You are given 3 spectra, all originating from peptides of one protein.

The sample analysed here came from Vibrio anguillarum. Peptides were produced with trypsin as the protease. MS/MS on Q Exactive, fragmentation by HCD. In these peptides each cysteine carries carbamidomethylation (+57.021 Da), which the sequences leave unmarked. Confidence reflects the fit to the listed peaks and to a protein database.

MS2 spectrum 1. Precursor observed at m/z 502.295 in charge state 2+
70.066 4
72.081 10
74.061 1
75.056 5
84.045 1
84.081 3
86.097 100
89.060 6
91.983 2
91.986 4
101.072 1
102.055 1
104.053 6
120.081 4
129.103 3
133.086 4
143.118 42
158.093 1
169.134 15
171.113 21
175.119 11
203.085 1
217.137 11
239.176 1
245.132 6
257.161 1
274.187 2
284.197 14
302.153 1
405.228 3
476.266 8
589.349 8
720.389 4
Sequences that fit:
- GILMIAMVR - high, 99%
Marked peaks:
Imm-L/I: 86.097
a_2: 143.118
b_2: 171.113
b_3: 284.197
int LM-CO: 217.137
y_1: 175.119
Imm-V: 72.081
y_5: 589.349
y_4: 476.266
int LM: 245.132
Imm-M: 104.053
y_6: 720.389
y_3: 405.228
y_2: 274.187
y_2-NH3: 257.161
int AM: 203.085
y_1-NH3: 158.093
int AMV: 302.153

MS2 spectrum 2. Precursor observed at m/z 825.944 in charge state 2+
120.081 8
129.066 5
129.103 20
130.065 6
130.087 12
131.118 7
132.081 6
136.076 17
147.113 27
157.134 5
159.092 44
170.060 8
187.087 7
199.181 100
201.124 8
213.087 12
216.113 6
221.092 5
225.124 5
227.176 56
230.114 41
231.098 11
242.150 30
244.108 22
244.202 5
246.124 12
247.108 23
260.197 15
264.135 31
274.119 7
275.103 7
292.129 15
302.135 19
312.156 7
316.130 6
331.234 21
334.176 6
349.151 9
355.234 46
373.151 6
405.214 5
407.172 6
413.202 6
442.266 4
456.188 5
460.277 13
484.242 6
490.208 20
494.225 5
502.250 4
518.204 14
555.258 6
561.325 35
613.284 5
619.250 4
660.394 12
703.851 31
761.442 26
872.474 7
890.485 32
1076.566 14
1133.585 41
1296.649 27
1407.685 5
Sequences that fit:
- LLQYGWETVTEALK - high, 99%
Marked peaks:
a_2: 199.181
b_2: 227.176
b_3: 355.234
Imm-W: 159.092
y_10: 1133.585
y_5: 561.325
y_8: 890.485
int QY-CO: 264.135
y_12-H2O++: 703.851
int LQ: 242.150
y_1: 147.113
y_11: 1296.649
y_7: 761.442
int GW: 244.108
y_3: 331.234
y_1-H2O: 129.103
int TEA: 302.135
Imm-Y: 136.076
int QY: 292.129
y_2: 260.197
y_9: 1076.566
y_4: 460.277
y_1-NH3: 130.087
int ET-H2O: 213.087
y_6: 660.394
int ET: 231.098
int QYG: 349.151
int TV: 201.124
y_8-H2O: 872.474
int GW-CO: 216.113
int WE: 316.130
int YGW: 407.172
int GWE: 373.151
y_12-NH3: 1407.685
int LQY: 405.214
int YG: 221.092
y_4-H2O: 442.266

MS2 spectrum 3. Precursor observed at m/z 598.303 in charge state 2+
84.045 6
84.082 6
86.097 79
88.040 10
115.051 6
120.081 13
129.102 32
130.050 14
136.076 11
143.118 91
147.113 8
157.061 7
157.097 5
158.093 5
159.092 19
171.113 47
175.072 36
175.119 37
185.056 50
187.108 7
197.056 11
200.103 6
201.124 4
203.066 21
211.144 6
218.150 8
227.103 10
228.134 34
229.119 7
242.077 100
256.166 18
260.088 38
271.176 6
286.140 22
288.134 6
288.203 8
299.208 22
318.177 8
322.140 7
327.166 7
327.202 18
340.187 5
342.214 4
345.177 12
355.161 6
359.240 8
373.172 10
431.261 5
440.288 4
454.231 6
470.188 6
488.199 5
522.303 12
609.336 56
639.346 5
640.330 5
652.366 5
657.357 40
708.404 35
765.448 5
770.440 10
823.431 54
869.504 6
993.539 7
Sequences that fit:
- DSGLDVSYALR - high, 99%
Marked peaks:
b_3-H2O: 242.077
Imm-L/I: 86.097
y_5: 609.336
y_7: 823.431
b_2-H2O: 185.056
b_3: 260.088
y_1: 175.119
a_2: 175.072
y_6: 708.404
int GLD: 286.140
b_2: 203.066
y_4: 522.303
a_4: 345.177
Imm-Y: 136.076
b_4: 373.172
a_1: 88.040
y_3: 359.240
y_2: 288.203
int VS: 187.108
y_9: 993.539
int SYA: 322.140
int LD: 229.119
y_2-NH3: 271.176
b_5-H2O: 470.188
b_4-H2O: 355.161
b_5: 488.199
y_1-NH3: 158.093
int LD-CO: 201.124
y_3-NH3: 342.214
Another precursor seems to contribute: AVGVVIPELNGK [z=2] - y_1 147.113, b_2 171.113, b_3 228.134, y_3 318.177, b_4 327.202, y_4 431.261, y_6 657.357, b_8 765.448, y_7 770.440, y_8 869.504

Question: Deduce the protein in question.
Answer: Ketol-acid reductoisomerase (NADP(+)) (ilvC, A0ABR9Z3U1).

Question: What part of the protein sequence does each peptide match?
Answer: DSGLDVSYALR (58-68), LLQYGWETVTEALK (253-266), GILMIAMVR (358-366).

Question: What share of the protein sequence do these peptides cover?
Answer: Sequence coverage: 34/494 residues, 7%.